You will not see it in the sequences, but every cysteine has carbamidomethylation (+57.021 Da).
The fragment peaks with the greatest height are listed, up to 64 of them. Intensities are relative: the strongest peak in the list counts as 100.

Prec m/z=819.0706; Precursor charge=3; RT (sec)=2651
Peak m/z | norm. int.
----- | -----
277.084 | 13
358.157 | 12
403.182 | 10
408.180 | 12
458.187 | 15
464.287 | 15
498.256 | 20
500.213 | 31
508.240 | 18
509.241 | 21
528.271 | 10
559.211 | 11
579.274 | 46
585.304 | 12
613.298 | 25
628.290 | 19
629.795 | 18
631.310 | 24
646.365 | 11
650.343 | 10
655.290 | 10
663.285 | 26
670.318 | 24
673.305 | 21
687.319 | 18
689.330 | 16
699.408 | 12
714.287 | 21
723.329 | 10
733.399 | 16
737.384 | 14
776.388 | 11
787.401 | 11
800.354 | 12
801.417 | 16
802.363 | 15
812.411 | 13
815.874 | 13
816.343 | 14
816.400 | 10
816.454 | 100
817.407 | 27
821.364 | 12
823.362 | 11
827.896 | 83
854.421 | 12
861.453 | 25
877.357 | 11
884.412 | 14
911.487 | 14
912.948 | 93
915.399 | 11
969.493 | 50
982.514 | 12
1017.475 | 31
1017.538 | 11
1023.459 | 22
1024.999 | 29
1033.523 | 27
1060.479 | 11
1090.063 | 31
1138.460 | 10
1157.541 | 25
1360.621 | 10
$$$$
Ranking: {"EM(+15.99)IQLGLPIADTPPDDDSIKDR": "90%"}
Precursor error: -2.0 ppm; Backbone bonds with an ion: 8 of 21; Source protein: (thale cress) hypothetical protein (At1g14710, A0A178WI74); Location: 310-331; Protein's organism: Arabidopsis thaliana; Neutral mass: 2454.190 Da; Order not shown by the fragments: E1-M2, G6-L7, P8-D11, P14-R22
Peak labels:
m/z 277.084: b2
m/z 498.256: int. PIADT
m/z 500.213: b4-18
m/z 579.274: y10(2+)
m/z 613.298: b5-18
m/z 629.795: y11(2+)
m/z 631.310: b5
m/z 670.318: b6-18
m/z 801.417: b7
m/z 827.896: y15(2+)
m/z 912.948: y17(2+)
m/z 969.493: y18(2+)
m/z 1024.999: y19-17(2+)
m/z 1033.523: y19(2+)
m/z 1060.479: y9
m/z 1090.063: y20(2+)
m/z 1157.541: y10

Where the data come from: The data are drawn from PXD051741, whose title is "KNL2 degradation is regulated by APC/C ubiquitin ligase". Sample organism: Arabidopsis thaliana. Experimental condition: extract: IgG bead affinity purification, in-gel tryptic digest. The digesting enzyme was trypsin. MS/MS acquired on maXis.